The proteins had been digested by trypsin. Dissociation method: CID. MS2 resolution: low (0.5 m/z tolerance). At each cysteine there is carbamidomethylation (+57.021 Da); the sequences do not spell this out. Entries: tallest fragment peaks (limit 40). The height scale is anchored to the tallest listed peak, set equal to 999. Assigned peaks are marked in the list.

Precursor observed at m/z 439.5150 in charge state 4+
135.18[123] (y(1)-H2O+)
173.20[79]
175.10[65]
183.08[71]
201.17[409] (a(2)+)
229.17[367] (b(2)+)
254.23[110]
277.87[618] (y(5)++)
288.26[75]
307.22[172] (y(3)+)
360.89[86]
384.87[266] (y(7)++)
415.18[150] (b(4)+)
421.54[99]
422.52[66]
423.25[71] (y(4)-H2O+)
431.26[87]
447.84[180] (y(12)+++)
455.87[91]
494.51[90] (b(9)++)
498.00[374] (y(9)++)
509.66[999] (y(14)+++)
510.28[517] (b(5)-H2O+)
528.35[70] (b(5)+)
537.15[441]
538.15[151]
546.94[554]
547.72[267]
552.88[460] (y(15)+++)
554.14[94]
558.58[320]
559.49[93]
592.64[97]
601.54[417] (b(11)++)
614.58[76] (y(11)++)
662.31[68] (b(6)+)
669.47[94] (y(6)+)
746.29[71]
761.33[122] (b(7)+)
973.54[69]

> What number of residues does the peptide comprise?
Its length is 16 residues.

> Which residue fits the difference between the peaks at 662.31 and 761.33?
Subtraction gives 99.02, which matches the residue mass of valine (V) (99.07).

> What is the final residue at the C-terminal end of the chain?
Lysine (K)

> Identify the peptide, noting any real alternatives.
VEGEIK(+6.02)VPEVDIK(+6.02)GPK(+6.02)
ID confidence: confident, 99%

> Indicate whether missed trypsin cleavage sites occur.
No.

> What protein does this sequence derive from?
AHNAK nucleoprotein (Ahnak, E9Q616), residues 2590 to 2605.

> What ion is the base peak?
That peak, m/z 509.66, is y(14)+++: the last 14 residues (GEIKVPEVDIKGPK), charge 3+.